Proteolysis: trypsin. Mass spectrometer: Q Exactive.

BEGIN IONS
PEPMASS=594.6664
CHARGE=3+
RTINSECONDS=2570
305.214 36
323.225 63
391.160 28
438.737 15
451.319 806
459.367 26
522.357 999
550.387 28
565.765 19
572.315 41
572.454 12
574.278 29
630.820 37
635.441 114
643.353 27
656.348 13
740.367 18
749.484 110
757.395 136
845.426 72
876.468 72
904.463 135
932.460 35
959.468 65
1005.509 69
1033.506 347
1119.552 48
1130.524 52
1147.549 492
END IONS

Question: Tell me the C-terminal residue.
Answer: Lysine, K.

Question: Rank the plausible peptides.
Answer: TSNIRANFENLAK[+304.2071]
P(correct): 0.99

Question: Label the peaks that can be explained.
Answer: y1+ +K[+304.2071] at 451.319, y2+ +A at 522.357, y3+ +L at 635.441, y4+ +N at 749.484, b5+ at 572.315, b6+ +A at 643.353, b7+ +N at 757.395, b8+ +F at 904.463, b9+ +E at 1033.506, b10+ +N at 1147.549, b10++ at 574.278, b11++ +L at 630.820, b7-NH3+ at 740.367, b10-NH3+ at 1130.524, b10-NH3++ at 565.765, a8+ at 876.468, a9+ at 1005.509, a10+ at 1119.552, internal NFE at 391.160, tag ion at 305.214

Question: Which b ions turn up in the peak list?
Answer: b5, b6, b7, b8, b9, b10 and b11.

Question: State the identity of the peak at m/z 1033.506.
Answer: The peak at m/z 1033.506 is assigned to b9+, which represents the first 9 residues (TSNIRANFE), charge 1+.